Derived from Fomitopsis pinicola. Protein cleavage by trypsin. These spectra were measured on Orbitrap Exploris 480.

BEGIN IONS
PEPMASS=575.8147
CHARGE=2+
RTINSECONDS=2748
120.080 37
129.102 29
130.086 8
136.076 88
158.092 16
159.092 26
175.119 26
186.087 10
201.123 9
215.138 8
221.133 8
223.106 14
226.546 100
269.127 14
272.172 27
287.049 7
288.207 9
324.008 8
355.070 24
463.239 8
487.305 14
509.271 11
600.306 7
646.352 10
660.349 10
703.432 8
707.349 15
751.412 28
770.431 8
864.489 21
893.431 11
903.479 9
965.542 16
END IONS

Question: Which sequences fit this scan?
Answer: NATLTYLAAGR (prob. 0.99)

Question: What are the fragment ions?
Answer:
imm. Y: 136.076
a2: 158.092
y1: 175.119
b2: 186.087
b3-H2O: 269.127
y5: 487.305
y7: 751.412
y8: 864.489
y9: 965.542

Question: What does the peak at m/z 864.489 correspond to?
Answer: It is y8 at m/z 864.489: the last 8 residues (LTYLAAGR), charge 1+.

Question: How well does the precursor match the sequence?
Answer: Theory gives m/z 575.8144; the error is then +0.5 ppm.